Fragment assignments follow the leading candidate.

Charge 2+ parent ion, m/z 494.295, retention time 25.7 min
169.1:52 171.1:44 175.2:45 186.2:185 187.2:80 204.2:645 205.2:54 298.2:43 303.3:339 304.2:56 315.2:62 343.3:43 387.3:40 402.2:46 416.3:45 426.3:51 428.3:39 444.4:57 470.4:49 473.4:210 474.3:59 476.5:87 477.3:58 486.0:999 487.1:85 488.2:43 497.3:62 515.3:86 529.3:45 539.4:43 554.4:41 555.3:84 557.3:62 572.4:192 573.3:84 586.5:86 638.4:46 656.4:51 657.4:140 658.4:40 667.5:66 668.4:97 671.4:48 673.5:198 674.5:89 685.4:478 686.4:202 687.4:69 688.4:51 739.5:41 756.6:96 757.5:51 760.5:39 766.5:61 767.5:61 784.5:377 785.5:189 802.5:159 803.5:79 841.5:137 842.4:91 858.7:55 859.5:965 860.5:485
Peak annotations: 204.2 y2; 303.3 y3; 416.3 y4; 473.4 y5; 586.5 y6; 673.5 y7; 802.5 y8; 859.5 y9; 186.2 b2; 315.2 b3; 402.2 b4; 515.3 b5; 572.4 b6; 685.4 b7; 784.5 b8; 841.5 b9; 169.1 b2-NH3; 298.2 b3-NH3; 497.3 b5-H2O; 554.4 b6-H2O; 555.3 b6-NH3; 667.5 b7-H2O; 668.4 b7-NH3; 766.5 b8-H2O; 767.5 b8-NH3; 657.4 a7; 756.6 a8; 474.3 y5+i; 573.3 b6+i; 674.5 y7+i; 686.4 b7+i; 803.5 y8+i; 842.4 b9+i; 860.5 y9+i
Best match: KGESIGIVGK 99%
Modifications: none
Elemental formula: C43H78N12O14
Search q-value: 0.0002
Precursor neutral mass: 986.575 Da

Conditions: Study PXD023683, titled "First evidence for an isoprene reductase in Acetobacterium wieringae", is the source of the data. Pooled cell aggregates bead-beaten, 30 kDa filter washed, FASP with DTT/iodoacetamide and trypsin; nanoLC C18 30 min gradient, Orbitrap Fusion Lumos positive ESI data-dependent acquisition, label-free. The sample: organism: enrichment culture (Acetobacterium wieringae and Comamonas sp.); material: cells; medium: H2/bicarbonate minimal medium; treatment: isoprene; time: 10 days. Peptides were produced with trypsin as the protease. Acquired on Orbitrap Fusion Lumos with HCD. The fragment scans are low resolution (about ±0.5 m/z).